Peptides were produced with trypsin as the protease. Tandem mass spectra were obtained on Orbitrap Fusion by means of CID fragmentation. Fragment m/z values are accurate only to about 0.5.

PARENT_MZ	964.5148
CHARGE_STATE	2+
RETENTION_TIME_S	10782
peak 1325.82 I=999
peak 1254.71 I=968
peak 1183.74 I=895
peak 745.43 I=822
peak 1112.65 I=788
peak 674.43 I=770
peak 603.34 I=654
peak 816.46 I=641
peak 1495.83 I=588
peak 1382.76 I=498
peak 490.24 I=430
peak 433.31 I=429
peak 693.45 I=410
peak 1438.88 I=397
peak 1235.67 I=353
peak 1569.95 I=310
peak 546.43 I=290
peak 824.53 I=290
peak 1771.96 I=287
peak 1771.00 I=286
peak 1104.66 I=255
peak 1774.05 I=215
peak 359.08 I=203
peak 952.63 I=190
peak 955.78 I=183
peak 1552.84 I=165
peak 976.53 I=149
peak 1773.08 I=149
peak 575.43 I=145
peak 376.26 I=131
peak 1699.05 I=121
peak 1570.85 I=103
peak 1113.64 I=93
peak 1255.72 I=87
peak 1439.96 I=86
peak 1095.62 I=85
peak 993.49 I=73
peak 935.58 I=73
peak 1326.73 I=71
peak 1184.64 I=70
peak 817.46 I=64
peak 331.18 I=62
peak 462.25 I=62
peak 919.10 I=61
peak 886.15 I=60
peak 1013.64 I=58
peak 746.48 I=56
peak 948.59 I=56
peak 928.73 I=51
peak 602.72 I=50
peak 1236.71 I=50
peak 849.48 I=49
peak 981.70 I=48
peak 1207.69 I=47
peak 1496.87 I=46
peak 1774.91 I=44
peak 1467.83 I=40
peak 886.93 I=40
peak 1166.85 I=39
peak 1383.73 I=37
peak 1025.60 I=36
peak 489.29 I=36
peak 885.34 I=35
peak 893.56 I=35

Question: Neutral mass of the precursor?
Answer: Subtract 1.00728 from the m/z and multiply the result by 2: 1927.015 Da.

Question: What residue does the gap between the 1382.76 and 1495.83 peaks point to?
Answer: Spacing 113.07 -> leucine or isoleucine (L/I), residue mass 113.08.

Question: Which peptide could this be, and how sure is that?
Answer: [+229.1629]-EMLAAAC[+57.0215]QMFLGK[+229.1629]
Reliability: near certain, 99%

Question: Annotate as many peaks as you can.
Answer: 331.18 [a1]; 359.08 [b1]; 376.26 [y1]; 433.31 [y2]; 462.25 [a2]; 490.24 [b2]; 546.43 [y3]; 575.43 [a3]; 603.34 [b3]; 674.43 [b4]; 693.45 [y4]; 745.43 [b5]; 746.48 [b5 M+1]; 816.46 [b6]; 817.46 [b6 M+1]; 824.53 [y5]; 935.58 [y6-17]; 948.59 [a7]; 952.63 [y6]; 955.78 [p-18^2+]; 976.53 [b7]; 1095.62 [y7-17]; 1104.66 [b8]; 1112.65 [y7]; 1113.64 [y7 M+1]; 1183.74 [y8]; 1184.64 [y8 M+1]; 1207.69 [a9]; 1235.67 [b9]; 1254.71 [y9]; 1255.72 [y9 M+1]; 1325.82 [y10]; 1326.73 [y10 M+1]; 1382.76 [b10]; 1383.73 [b10 M+1]; 1438.88 [y11]; 1439.96 [y11 M+1]; 1467.83 [a11]; 1495.83 [b11]; 1496.87 [b11 M+1]; 1552.84 [b12]; 1569.95 [y12]; 1570.85 [y12 M+1]